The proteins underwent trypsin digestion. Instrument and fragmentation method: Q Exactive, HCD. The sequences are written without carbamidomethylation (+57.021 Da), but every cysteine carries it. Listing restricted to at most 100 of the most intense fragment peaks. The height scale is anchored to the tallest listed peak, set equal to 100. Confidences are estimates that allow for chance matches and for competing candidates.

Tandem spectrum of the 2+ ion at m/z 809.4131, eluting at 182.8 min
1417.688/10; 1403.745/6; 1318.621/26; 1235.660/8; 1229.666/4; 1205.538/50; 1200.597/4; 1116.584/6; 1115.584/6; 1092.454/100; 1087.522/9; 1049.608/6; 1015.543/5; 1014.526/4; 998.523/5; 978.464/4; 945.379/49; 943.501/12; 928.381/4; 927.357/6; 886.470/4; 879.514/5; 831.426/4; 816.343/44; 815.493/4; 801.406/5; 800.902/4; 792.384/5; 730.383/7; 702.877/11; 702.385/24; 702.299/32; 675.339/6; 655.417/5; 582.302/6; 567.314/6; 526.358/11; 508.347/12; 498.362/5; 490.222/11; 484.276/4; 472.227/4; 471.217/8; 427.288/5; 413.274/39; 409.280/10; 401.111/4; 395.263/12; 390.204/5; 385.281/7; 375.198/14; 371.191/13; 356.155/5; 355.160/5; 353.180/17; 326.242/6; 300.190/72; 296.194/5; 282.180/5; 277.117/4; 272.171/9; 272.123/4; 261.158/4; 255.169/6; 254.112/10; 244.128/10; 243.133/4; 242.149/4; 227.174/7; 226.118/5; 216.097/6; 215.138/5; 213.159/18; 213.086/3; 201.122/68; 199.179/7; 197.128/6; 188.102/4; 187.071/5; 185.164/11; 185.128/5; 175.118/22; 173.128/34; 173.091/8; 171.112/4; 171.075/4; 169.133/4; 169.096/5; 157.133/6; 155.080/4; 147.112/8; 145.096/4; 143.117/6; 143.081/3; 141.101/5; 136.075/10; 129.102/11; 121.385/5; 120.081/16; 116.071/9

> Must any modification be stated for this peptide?
None to report.

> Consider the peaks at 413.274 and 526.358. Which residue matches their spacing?
The difference is 113.084, which corresponds to leucine or isoleucine (L/I), residue mass 113.084.

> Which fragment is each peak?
[(120.081, "imm. F"), (173.128, "a2+"), (175.118, "y1+"), (185.164, "VL-CO internal"), (187.071, "DA internal"), (199.179, "LL-CO internal"), (201.122, "b2+"), (213.086, "PD internal"), (213.159, "VL internal"), (227.174, "LL internal"), (261.158, "LF internal"), (277.117, "FE internal"), (282.180, "b3-H2O+"), (300.190, "b3+"), (326.242, "VLL internal"), (375.198, "y3+"), (385.281, "a4+"), (390.204, "LFE internal"), (395.263, "b4-H2O+"), (413.274, "b4+"), (490.222, "y4+"), (498.362, "a5+"), (508.347, "b5-H2O+"), (526.358, "b5+"), (655.417, "b6-H2O+"), (702.299, "y6+"), (816.343, "y7+"), (945.379, "y8+"), (1092.454, "y9+"), (1205.538, "y10+"), (1318.621, "y11+"), (1417.688, "y12+")]

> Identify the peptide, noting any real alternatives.
  TVVLLFENPDDAER 0.90

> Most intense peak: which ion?
You are looking at y9+ at m/z 1092.454, which corresponds to the last 9 residues (FENPDDAER), charge 1+.